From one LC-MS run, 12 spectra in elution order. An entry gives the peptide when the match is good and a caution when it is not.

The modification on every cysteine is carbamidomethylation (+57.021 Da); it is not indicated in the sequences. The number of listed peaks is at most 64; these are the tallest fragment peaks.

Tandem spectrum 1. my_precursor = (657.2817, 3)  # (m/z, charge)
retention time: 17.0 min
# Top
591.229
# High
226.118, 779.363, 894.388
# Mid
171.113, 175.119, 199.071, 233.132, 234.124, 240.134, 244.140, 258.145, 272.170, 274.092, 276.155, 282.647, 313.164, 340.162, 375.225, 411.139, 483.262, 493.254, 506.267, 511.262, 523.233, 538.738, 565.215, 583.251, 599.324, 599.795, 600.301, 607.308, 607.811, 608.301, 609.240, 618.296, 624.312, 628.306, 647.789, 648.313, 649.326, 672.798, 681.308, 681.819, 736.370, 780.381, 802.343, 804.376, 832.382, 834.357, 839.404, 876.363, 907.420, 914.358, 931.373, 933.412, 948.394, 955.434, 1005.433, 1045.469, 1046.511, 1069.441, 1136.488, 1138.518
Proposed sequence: SRS(ph)PTPQNQDGDTMVEK (0.95)
Modifications: phosphorylation on S3
Intensity explained: 58%
Protein: Protein Aster-B (Gramd1b, Q80TI0)
Location: 28-44
Organism: Mus musculus
Order not shown by the fragments: S1-R2, P4-T5, P6-Q7, G11-D12, E16-K17
Peak assignments: 276.16 y2, 375.23 y3, 506.27 y4, 607.31 y5, 779.36 y7, 894.39 y8, 1136.49 y10, 681.31 y12²⁺, 244.14 b2, 411.14 b3, 609.24 b5, 834.36 b7, 948.39 b8, 538.74 b9²⁺, 258.15 y2-H2O, 1005.43 y9-NH3, 672.80 y12-NH3²⁺, 313.16 b3-H3PO4, 511.26 b5-H3PO4, 591.23 b5-H2O, 736.37 b7-H3PO4, 931.37 b8-NH3, 226.12 int PQ, 340.16 int PQN, 583.25 int PQNQD

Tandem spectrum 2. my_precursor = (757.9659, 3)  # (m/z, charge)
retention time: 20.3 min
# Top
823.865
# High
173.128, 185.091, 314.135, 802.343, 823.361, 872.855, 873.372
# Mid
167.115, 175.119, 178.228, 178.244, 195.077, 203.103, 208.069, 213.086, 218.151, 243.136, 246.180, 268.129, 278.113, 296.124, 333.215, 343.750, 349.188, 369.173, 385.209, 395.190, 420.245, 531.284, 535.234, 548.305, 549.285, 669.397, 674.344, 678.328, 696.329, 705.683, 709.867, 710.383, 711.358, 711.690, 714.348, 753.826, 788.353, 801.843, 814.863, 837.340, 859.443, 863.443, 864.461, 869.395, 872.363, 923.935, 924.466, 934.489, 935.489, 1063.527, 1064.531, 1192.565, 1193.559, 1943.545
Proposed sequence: ETTVAS(ph)DS(ph)EEEAGKEESSVK (0.60) or ET(ph)TVAS(ph)DSEEEAGKEESSVK (0.15) or ETT(ph)VAS(ph)DSEEEAGKEESSVK (0.15)
The site of the modification is ambiguous.
Protein: Protein IWS1 homolog (Iws1, Q8C1D8)
Location: 379-398
Organism: Mus musculus
Peak assignments under the best match: 246.18 y2, 333.22 y3, 420.25 y4, 549.29 y5, 678.33 y6, 863.44 y8, 934.49 y9, 1063.53 y10, 1192.57 y11, 213.09 b2-H2O, 314.14 b3-H2O, 203.10 a2, 1064.53 y10 13C, 1193.56 y11 13C

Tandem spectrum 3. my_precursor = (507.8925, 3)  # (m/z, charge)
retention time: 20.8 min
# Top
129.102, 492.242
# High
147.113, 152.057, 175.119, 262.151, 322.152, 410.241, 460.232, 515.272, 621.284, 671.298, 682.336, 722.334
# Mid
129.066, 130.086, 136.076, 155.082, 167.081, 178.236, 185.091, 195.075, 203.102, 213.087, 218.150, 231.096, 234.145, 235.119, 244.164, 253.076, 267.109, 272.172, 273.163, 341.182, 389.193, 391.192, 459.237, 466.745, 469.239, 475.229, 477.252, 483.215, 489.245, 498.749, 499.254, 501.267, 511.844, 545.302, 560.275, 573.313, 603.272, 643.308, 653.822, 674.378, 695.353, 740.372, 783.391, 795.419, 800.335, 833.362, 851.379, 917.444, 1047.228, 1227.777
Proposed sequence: ARS(ph)YIETETESR (0.99)
Modifications: phosphorylation on S3
Intensity explained: 36%
Protein: Ankyrin-2 (Ank2, Q8C8R3)
Location: 3360-3371
Organism: Mus musculus
Order not shown by the fragments: A1-I5
Peak assignments: 175.12 y1, 262.15 y2, 391.19 y3, 492.24 y4, 621.28 y5, 722.33 y6, 851.38 y7, 671.30 b5, 800.34 b6, 603.27 y5-H2O, 833.36 y7-H2O, 460.23 b4-H3PO4, 573.31 b5-H3PO4, 475.23 prec-H3PO4³⁺, 136.08 imm Y

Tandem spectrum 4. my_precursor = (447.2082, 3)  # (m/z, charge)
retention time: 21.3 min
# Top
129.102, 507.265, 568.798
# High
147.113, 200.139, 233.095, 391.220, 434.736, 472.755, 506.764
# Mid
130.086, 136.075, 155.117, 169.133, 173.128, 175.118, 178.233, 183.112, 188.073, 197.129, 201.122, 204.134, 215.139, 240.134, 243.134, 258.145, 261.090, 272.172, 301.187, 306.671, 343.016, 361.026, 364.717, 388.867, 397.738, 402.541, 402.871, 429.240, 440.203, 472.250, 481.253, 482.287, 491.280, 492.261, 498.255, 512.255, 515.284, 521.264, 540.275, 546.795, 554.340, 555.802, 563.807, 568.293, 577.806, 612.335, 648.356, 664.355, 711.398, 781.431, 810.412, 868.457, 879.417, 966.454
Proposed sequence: MELSPSRAS(ph)PGK (0.85) or MELSPS(ph)RASPGK (0.15)
The site of the modification is ambiguous.
Modifications: phosphorylation on S9
Intensity explained: 32%
Protein: Palmdelphin (Palmd, Q9JHU2)
Location: 367-378
Organism: Mus musculus
Order not shown by the fragments: M1-E2, P5-S9
Peak assignments under the best match: 147.11 y1, 204.13 y2, 301.19 y3, 879.42 y8, 440.20 y8²⁺, 966.45 y9, 540.28 y10²⁺, 261.09 b2, 129.10 y1-H2O, 130.09 y1-NH3, 781.43 y8-H3PO4, 391.22 y8-H3PO4²⁺, 868.46 y9-H3PO4, 434.74 y9-H3PO4²⁺, 491.28 y10-H3PO4²⁺, 555.80 y11-H3PO4²⁺, 233.10 a2

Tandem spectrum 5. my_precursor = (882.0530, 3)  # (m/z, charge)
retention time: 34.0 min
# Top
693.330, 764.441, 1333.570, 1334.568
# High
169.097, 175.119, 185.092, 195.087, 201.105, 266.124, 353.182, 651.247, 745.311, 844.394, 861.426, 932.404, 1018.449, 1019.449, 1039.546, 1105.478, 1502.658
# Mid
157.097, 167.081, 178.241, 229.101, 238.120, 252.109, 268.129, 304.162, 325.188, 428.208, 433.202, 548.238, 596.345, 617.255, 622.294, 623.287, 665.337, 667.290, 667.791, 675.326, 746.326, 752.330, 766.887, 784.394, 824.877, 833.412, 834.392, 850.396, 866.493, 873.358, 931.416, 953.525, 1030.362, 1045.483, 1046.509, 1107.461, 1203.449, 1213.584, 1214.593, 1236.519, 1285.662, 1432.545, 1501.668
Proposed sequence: GHAPSTAAPAPSPAPMSSSVQS(ph)DEER (0.98)
Modifications: phosphorylation on S22
Intensity explained: 51%
Protein: Transmembrane protein 163 (Tmem163, Q8C996)
Location: 24-49
Organism: Mus musculus
Order not shown by the fragments: G1-H2, P4-A7, P9-A10, P11-A14, P15-M16, S17-D23
Peak assignments: 175.12 y1, 304.16 y2, 433.20 y3, 1203.45 y10, 195.09 b2, 266.12 b3, 622.29 b7, 693.33 b8, 861.43 b10, 1213.58 b14, 617.26 y5-H3PO4, 745.31 y6-H3PO4, 931.42 y8-H3PO4, 1018.45 y9-H3PO4, 1105.48 y10-H3PO4, 1236.52 y11-H3PO4, 1333.57 y12-H3PO4, 667.29 y12-H3PO4²⁺, 1501.67 y14-H3PO4, 675.33 b8-H2O, 665.34 a8, 353.18 int PAPS, 667.79 y12-H3PO4²⁺ 13C, 1019.45 y9-H3PO4 13C, 1214.59 b14 13C, 1334.57 y12-H3PO4 13C, 1502.66 y14-H3PO4 13C

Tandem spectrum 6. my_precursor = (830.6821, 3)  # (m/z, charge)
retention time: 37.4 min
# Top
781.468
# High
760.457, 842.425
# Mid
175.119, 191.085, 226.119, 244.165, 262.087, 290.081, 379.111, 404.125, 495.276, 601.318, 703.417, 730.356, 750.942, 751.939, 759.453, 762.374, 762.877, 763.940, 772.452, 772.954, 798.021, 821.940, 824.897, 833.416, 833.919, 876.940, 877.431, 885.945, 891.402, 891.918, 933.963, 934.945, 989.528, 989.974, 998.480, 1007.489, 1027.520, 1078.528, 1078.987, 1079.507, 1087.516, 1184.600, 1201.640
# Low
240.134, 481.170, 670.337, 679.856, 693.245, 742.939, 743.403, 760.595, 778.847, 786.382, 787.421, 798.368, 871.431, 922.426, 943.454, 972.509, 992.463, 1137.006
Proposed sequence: SMCENSPQTSS(ph)PDLSSEELRR (0.65) or SMCENSPQTS(ph)SPDLSSEELRR (0.15) or SMCENSPQT(ph)SSPDLSSEELRR (0.10)
The site of the modification is ambiguous.
Protein: Ataxin-3 (Atxn3, Q9CVD2)
Location: 263-283
Organism: Mus musculus
Peak assignments under the best match: 175.12 y1, 989.53 y8, 495.28 y8²⁺, 1201.64 y10, 601.32 y10²⁺, 778.85 y13²⁺, 891.40 y15²⁺, 379.11 b3, 972.51 y8-NH3, 1184.60 y10-NH3, 842.43 y15-H3PO4²⁺, 885.95 y16-H3PO4²⁺, 1007.49 y18-H3PO4²⁺, 191.09 a2, 798.02 prec-H3PO4³⁺, 404.13 int CEN

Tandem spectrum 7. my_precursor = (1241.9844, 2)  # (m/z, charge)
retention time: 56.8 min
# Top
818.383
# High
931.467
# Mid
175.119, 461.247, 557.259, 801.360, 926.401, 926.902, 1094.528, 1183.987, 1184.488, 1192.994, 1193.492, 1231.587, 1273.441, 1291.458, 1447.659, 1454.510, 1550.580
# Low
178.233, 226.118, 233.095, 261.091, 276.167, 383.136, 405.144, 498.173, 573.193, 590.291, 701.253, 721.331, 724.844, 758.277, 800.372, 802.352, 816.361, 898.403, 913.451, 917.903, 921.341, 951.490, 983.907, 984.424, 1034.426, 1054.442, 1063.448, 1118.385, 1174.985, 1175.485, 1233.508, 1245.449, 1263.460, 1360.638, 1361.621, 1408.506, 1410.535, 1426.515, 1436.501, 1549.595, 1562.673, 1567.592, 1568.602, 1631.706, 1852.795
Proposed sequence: EMGTDGYS(ph)DSEHYLPMEGQTR (0.99)
Modifications: phosphorylation on S8
Intensity explained: 73%
Order not shown by the fragments: E1-M2, G3-S8, G18-Q19
Peak assignments: 175.12 y1, 276.17 y2, 461.25 y4, 590.29 y5, 721.33 y6, 818.38 y7, 931.47 y8, 1094.53 y9, 1231.59 y10, 1360.64 y11, 1447.66 y12, 1562.67 y13, 261.09 b2, 800.37 y7-H2O, 801.36 y7-NH3, 913.45 y8-H2O, 1631.71 y14-H3PO4, 816.36 y14-H3PO4²⁺, 926.40 y16-H3PO4²⁺, 983.91 y17-H3PO4²⁺, 573.19 b6-H2O, 1291.46 b12-H3PO4, 1454.51 b13-H3PO4, 1567.59 b14-H3PO4, 233.10 a2, 1192.99 prec-H3PO4²⁺, 405.14 int MGTD, 926.90 y16-H3PO4²⁺ 13C, 1193.49 prec-H3PO4²⁺ 13C, 1568.60 b14-H3PO4 13C

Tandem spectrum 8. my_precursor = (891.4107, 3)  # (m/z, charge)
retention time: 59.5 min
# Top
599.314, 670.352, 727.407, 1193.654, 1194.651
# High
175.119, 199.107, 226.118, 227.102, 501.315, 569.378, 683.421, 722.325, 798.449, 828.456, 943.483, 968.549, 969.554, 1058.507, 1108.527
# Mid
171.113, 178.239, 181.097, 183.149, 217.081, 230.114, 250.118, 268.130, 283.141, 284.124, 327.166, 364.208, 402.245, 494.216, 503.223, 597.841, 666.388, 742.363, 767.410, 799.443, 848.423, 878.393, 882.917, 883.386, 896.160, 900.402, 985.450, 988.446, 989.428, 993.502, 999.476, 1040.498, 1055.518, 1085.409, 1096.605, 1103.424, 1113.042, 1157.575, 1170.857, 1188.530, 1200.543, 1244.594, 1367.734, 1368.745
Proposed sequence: TQAQHSS(ph)PGEMASSPQGLDNPALLR (0.60) or TQAQHS(ph)SPGEMASSPQGLDNPALLR (0.25)
The site of the modification is ambiguous.
Protein: Protein DDI1 homolog 2 (Ddi2, A2ADY9)
Location: 115-139
Organism: Mus musculus
Peak assignments under the best match: 175.12 y1, 569.38 y5, 683.42 y6, 798.45 y7, 968.55 y9, 1096.61 y10, 1193.65 y11, 1367.73 y13, 230.11 b2, 1103.42 b10, 666.39 y6-NH3, 283.14 b3-H2O, 284.12 b3-NH3, 722.33 b7-H3PO4, 1085.41 b10-H2O, 503.22 b10-H3PO4²⁺, 969.55 y9 13C, 1194.65 y11 13C, 1368.75 y13 13C

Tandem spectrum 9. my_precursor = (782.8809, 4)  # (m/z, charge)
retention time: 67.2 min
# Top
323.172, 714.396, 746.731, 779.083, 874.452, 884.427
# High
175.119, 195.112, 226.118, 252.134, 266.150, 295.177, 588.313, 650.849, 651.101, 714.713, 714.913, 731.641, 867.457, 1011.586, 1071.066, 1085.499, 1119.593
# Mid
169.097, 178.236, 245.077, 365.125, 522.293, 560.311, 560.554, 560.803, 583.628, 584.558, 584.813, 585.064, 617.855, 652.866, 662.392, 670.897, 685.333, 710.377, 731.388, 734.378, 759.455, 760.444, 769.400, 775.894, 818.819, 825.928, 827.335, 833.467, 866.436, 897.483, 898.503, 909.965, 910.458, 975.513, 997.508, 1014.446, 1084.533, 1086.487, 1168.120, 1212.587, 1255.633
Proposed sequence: RLSPWEDLSQAPTMDS(ph)PLEKNPRPAGR (0.80) or RLSPWEDLSQAPT(ph)MDSPLEKNPRPAGR (0.10)
The site of the modification is ambiguous.
Protein: Phospholipid phosphatase-related protein type 2 (Plppr2, Q8VCY8)
Location: 297-323
Organism: Mus musculus
Peak assignments under the best match: 175.12 y1, 617.86 y11²⁺, 769.40 b6, 884.43 b7, 997.51 b8, 1084.53 b9, 1212.59 b10, 825.93 y15-H3PO4²⁺, 874.45 y16-H3PO4²⁺, 909.97 y17-H3PO4²⁺

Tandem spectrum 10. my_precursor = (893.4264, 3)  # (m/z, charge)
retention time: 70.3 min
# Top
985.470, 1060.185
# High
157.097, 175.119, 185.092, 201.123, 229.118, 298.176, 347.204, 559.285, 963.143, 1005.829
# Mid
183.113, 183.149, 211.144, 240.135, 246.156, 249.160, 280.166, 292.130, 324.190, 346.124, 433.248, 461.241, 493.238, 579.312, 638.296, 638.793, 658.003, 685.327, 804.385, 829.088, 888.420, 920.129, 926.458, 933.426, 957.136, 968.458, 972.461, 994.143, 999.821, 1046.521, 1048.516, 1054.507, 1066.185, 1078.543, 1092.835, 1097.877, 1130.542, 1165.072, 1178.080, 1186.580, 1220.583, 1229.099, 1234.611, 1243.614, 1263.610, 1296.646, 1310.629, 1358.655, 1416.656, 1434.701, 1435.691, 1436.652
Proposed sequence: EVIATEDVASLSS(ph)PTLPSSSLSHDR (0.35) or EVIATEDVASLS(ph)SPTLPSSSLSHDR (0.10) or EVIAT(ph)EDVASLSSPTLPSSSLSHDR (0.10) or EVIATEDVAS(ph)LSSPTLPSSSLSHDR (0.05)
The site of the modification is ambiguous.
Peak assignments under the best match: 175.12 y1, 888.42 y8, 985.47 y9, 493.24 y9²⁺, 1296.65 y12, 229.12 b2, 324.19 b3-H2O, 201.12 a2, 280.17 int LPS-H2O, 298.18 int LPS, 346.12 int TED

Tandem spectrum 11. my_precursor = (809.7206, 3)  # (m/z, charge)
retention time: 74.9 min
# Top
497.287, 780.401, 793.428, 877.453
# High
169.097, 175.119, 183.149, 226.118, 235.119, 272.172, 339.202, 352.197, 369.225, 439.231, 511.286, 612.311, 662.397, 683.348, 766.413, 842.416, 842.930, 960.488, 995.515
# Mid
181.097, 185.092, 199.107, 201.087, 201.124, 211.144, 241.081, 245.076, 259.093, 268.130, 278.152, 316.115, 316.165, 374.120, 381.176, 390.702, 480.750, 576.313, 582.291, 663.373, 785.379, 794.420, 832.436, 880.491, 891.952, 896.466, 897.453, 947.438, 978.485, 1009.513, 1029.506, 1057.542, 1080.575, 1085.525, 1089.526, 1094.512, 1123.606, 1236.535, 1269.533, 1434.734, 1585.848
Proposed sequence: IQPQDTPPEAEEEVIRT(ph)APAR (0.80) or IQPQDT(ph)PPEAEEEVIRTAPAR (0.05)
The site of the modification is ambiguous.
Protein: E3 ubiquitin-protein ligase RNF26 (Rnf26, Q8BUH7)
Location: 322-342
Organism: Mus musculus
Peak assignments under the best match: 175.12 y1, 339.20 b3, 582.29 b5, 683.35 b6, 780.40 b7, 877.45 b8, 497.29 y5-H3PO4, 1123.61 y10-H3PO4

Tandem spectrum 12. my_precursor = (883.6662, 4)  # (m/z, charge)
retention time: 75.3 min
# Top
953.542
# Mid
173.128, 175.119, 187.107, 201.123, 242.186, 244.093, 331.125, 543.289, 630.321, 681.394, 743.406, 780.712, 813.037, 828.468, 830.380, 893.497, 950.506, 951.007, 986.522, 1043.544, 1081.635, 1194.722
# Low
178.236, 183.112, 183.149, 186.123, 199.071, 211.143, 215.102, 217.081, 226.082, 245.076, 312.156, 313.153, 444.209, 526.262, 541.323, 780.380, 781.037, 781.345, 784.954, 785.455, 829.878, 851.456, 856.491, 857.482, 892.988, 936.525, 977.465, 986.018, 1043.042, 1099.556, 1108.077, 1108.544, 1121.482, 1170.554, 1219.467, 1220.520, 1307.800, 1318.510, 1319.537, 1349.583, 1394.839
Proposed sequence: ISENYS(ph)DKSDVENADESSSSILKPLISPAAER (0.50) or ISENYSDKS(ph)DVENADESSSSILKPLISPAAER (0.45)
The site of the modification is ambiguous.
Protein: Electrogenic sodium bicarbonate cotransporter 1 (Slc4a4, O88343)
Location: 60-91
Organism: Mus musculus
Peak assignments under the best match: 175.12 y1, 543.29 y5, 630.32 y6, 743.41 y7, 856.49 y8, 953.54 y9, 1081.64 y10, 541.32 y10²⁺, 1194.72 y11, 1307.80 y12, 1394.84 y13, 784.95 y15²⁺, 828.47 y16²⁺, 892.99 y17²⁺, 950.51 y18²⁺, 986.02 y19²⁺, 1043.04 y20²⁺, 201.12 b2, 444.21 b4, 1318.51 b11, 526.26 y5-NH3, 936.53 y9-NH3, 183.11 b2-H2O, 312.16 b3-H2O, 1121.48 b10-H3PO4, 1349.58 b12-H3PO4, 173.13 a2, 183.15 int PL-CO, 187.11 int DV-CO, 199.07 int SE-H2O, 211.14 int PL, 215.10 int DV, 217.08 int SE, 226.08 int EN-H2O, 242.19 int LK, 244.09 int EN, 245.08 int DE, 331.13 int SEN, 785.46 y15²⁺ 13C, 893.50 y17²⁺ 13C, 951.01 y18²⁺ 13C, 986.52 y19²⁺ 13C, 1043.54 y20²⁺ 13C

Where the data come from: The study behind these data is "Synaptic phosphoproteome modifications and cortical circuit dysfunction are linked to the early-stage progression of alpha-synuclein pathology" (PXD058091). Material from Mus musculus was analysed. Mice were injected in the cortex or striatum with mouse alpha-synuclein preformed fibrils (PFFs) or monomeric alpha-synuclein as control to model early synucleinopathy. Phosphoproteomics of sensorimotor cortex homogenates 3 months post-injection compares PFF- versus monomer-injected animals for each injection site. Conditions of this sample: strain: C57; material: sensorimotor cortex homogenate; treatment: alpha-synuclein preformed fibrils; time: 3 months post-injection; extract: phosphopeptide enrichment (PolyMAC). Digestion protease: trypsin. Fragmentation: HCD; instrument: Orbitrap Fusion Lumos.